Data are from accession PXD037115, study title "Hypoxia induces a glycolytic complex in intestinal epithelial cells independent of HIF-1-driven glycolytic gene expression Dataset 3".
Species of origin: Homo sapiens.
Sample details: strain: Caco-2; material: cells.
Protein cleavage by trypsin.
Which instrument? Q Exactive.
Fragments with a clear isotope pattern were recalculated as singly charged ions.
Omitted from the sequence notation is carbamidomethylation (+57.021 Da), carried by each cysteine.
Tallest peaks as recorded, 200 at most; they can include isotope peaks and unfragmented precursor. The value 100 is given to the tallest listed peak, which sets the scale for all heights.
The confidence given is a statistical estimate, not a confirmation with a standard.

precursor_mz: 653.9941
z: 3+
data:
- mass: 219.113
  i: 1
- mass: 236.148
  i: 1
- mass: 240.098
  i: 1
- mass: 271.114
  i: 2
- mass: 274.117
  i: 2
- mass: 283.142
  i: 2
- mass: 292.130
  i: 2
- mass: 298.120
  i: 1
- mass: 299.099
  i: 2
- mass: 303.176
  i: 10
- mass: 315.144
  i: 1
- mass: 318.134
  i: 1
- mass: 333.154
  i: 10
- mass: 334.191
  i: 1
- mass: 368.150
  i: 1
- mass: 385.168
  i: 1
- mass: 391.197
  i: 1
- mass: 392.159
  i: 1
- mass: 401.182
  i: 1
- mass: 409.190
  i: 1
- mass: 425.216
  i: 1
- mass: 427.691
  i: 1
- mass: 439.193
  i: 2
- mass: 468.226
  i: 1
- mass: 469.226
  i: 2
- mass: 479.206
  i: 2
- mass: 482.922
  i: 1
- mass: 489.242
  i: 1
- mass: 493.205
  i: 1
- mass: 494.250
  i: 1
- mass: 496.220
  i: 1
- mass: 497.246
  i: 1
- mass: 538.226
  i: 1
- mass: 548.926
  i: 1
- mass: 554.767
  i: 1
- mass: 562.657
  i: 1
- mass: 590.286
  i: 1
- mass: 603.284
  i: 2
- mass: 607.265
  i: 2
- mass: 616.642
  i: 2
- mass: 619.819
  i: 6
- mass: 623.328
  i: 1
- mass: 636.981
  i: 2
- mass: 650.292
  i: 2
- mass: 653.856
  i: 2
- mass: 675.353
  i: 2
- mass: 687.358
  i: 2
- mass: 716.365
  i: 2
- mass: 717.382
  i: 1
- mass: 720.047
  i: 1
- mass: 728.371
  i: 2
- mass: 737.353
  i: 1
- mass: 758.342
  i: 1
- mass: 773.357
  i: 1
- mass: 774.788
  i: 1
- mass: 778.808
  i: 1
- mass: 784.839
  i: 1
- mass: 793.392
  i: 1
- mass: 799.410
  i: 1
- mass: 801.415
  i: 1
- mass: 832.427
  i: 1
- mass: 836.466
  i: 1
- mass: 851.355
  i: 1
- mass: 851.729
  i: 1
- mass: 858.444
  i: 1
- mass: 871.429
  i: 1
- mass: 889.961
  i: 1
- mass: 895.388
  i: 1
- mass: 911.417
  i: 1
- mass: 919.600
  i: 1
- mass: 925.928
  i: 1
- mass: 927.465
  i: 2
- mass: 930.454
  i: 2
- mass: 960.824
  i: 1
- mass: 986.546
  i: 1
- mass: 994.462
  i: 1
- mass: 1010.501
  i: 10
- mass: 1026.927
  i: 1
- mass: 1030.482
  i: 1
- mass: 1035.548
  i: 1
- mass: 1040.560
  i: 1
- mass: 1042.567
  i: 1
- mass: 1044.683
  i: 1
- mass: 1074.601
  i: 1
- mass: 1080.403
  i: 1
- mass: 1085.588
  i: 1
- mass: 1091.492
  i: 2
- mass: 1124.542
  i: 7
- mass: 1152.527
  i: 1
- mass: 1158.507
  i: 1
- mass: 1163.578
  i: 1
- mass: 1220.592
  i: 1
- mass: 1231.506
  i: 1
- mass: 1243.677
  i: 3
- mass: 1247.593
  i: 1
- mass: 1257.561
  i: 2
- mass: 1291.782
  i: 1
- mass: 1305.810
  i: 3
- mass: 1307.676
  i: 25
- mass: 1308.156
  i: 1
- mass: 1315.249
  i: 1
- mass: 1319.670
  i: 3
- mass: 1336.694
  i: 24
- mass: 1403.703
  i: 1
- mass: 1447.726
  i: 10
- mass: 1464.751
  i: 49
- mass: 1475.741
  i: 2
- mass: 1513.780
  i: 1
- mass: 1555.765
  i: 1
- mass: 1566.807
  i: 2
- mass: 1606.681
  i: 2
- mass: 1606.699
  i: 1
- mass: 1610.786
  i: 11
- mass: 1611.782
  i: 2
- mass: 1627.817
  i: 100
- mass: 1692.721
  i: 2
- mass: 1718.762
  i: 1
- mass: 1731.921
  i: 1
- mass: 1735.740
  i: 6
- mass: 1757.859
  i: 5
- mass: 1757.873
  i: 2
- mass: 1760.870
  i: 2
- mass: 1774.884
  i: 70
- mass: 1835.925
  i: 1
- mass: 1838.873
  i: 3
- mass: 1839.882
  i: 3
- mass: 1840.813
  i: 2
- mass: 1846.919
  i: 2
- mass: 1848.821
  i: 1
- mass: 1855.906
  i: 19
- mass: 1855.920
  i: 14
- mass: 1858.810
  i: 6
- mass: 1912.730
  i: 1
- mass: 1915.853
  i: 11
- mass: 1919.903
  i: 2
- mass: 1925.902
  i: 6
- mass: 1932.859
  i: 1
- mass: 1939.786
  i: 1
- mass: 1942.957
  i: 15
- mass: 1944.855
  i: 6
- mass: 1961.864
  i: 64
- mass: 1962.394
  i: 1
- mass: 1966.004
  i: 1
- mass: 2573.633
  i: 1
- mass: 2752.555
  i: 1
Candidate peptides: unassigned
Observed mass: 1958.960 Da